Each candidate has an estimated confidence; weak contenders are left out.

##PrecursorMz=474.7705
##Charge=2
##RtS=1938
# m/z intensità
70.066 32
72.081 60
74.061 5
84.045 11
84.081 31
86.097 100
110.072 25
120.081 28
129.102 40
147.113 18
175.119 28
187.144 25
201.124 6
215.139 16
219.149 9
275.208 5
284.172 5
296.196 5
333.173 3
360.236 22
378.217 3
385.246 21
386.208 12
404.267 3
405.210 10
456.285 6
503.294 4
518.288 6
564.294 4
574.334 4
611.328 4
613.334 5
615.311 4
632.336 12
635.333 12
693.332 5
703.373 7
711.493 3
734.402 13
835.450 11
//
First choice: ITVAWCKK
Match probability: 99%
Chemical formula: C44H73N11O10S
Monoisotopic mass: 947.5263 Da
Mass error: +0.2 ppm
Matched intensity: 60%
Backbone bonds with an ion: 7 of 7
Precursor neutral mass: 947.526 Da
Residues the ladder does not order: none
Peak annotations:
72.081  immonium V
74.061  immonium T
84.081  immonium K-NH3
86.097  immonium L/I
129.102  y1-H2O
147.113  y1
187.144  a2
201.124  int. TV
215.139  b2
275.208  y2
296.196  b3-H2O
378.217  y3
385.246  b4
564.294  y4
635.333  y5
734.402  y6
835.450  y7

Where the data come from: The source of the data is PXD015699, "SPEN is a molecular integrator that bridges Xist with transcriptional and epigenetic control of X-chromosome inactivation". The sample originates from Mus musculus. The study asks how the Xist-binding protein SPEN mediates gene silencing during X-chromosome loss of activity in mouse embryos and embryonic stem cells. Proteomics after GFP-trap pull-down from nuclear extracts was used to identify protein partners of SPEN's SPOC domain. Sample conditions: material: nuclear extract; extract: GFP-trap immunoprecipitate. The proteins underwent trypsin digestion. How were the spectra acquired? On Q Exactive HF-X, using HCD.